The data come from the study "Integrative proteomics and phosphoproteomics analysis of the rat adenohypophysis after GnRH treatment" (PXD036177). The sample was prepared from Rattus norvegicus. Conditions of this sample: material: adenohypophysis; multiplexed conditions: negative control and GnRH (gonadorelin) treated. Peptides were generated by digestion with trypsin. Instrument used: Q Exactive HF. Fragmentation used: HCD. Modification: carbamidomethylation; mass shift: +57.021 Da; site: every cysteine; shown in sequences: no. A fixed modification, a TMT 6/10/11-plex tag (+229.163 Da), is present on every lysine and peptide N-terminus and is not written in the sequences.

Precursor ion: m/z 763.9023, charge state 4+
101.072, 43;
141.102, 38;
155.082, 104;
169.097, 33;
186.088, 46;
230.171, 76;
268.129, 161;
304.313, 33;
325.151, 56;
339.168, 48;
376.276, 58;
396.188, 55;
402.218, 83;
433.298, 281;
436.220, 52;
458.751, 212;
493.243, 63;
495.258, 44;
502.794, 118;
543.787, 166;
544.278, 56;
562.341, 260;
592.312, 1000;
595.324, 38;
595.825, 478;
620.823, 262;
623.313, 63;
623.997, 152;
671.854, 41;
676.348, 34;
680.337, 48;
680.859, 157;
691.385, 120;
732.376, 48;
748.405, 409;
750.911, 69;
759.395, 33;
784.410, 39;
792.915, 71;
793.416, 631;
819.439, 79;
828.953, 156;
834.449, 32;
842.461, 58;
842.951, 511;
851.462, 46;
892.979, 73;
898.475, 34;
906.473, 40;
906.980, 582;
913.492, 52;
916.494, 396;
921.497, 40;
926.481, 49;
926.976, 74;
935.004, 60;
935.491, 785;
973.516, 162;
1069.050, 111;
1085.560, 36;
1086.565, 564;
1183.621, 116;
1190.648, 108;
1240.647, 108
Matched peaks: no ion series assigned
Potential peptides: none found